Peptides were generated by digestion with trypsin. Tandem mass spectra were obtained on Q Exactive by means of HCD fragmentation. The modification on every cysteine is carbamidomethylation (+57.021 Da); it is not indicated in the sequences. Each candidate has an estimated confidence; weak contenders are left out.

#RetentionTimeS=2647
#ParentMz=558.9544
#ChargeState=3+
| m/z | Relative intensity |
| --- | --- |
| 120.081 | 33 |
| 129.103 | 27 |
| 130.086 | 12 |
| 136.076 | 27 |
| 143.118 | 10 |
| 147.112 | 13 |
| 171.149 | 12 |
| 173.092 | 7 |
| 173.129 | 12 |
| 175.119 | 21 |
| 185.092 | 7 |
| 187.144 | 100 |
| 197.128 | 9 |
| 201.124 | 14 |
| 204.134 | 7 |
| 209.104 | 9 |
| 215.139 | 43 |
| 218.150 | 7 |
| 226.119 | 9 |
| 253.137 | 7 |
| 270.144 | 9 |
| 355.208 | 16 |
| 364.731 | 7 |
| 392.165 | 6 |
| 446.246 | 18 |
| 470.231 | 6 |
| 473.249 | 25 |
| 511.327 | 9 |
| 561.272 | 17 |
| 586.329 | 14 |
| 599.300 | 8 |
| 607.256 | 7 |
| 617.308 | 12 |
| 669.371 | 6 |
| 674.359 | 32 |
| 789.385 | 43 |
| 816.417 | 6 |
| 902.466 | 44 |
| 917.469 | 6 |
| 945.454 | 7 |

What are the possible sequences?
  SRTQLTEEIFDHAK, 99%

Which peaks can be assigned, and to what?
| m/z | ion |
|---|---|
| 120.081 | imm F |
| 129.103 | y1-H2O |
| 130.086 | y1-NH3 |
| 147.112 | y1 |
| 201.124 | y2-NH3 |
| 218.150 | y2 |
| 355.208 | y3 |
| 470.231 | y4 |
| 473.249 | b4 |
| 586.329 | b5 |
| 599.300 | y5-H2O |
| 617.308 | y5 |
| 669.371 | b6-H2O |
| 816.417 | b7 |
| 917.469 | a8 |
| 945.454 | b8 |

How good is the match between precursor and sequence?
The calculated m/z is 558.9530, so the error is +2.4 ppm.

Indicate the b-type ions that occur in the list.
b4, b5, b7 and b8.